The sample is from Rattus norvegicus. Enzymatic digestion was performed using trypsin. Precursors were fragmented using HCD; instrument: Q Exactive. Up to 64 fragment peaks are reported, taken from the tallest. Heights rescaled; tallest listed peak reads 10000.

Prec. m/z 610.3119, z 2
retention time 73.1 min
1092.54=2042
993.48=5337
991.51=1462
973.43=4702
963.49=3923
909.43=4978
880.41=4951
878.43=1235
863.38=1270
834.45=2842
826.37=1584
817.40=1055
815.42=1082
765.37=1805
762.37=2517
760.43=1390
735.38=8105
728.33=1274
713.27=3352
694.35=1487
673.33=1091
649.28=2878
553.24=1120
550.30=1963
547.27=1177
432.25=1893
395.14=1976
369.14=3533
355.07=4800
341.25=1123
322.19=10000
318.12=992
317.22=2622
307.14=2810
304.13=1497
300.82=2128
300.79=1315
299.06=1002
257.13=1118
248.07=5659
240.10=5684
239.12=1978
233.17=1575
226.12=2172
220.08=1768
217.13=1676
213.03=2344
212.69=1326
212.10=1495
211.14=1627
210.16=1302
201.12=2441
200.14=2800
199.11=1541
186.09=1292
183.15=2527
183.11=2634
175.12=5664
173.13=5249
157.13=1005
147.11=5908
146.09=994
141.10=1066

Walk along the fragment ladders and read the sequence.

Precursor m/z 610.3119 at 2+ works out to 1218.609 Da neutral mass.

y ions: C-terminus first, starting mass water plus a proton (19.018):
y1 175.12: +156.10 = R
y2 322.19: +147.07 = F
y4 550.30: +228.11 = tentatively D + L/I, or E + V, or M + P, order unknown
y6 735.38: +185.08 = tentatively A + N, or G + Q, order unknown
y7 834.45: +99.07 = V
y8 963.49: +129.04 = E
Gap between the last y ion and the whole peptide (MH+): 256.13 = maybe Q + Q

The steps fix [gap 256.13]EV[gap 185.08][gap 228.11]FR, where a mass stands for residues that they leave open.

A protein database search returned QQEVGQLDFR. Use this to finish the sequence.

- QQ: calculated 256.117, observed 256.13
- GQ: calculated 185.080, observed 185.08
- LD: calculated 228.111, observed 228.11
Its calculated mass is 1218.599 Da, and the precursor gives 1218.609.

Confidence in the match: probable
Marked peaks:
- y(1), 175.12
- b(2)-H2O, 239.12
- b(2)-NH3, 240.10
- b(2), 257.13
- y(2), 322.19
- b(3)-NH3, 369.14
- y(4), 550.30
- y(6), 735.38
- y(7), 834.45
- b(8)-H2O, 880.41
- y(8), 963.49
Apparently also in the isolation window: KVINAFDDGLK, 2+, precursor 610.34. Ions: y(1) 147.11, y(3) 317.22, b(3) 341.25, y(4) 432.25, y(5) 547.27, y(7) 765.37